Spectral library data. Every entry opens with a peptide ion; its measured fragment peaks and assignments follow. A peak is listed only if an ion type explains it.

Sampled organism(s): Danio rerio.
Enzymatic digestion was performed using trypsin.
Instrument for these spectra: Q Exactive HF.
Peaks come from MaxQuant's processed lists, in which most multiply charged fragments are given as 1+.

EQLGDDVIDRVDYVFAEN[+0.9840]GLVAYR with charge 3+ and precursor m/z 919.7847
201.123 11 internal-ID-CO
219.114 11 internal-FA
229.119 10 internal-ID
235.107 15 internal-AY
240.099 35 b2-H2O+
241.082 22 b2-NH3+
258.110 35 b2+
353.182 15 b3-H2O+
409.218 11 y3+
508.287 10 y4+
678.398 75 y6+
793.421 61 y7+
800.372 22 b14-H2O++
904.450 11 y8-H2O+
922.462 52 y8+
974.463 10 b17-NH3++
993.505 74 y9+
1050.540 17 y18++
1140.571 100 y10+
1165.552 24 y20++
1194.061 22 y21++
1239.643 13 y11+
1250.635 29 y22++
1355.662 12 b12+
1500.693 25 b13-H2O+
2215.099 26 y19+
2500.237 66 y22+
How sure: 0.99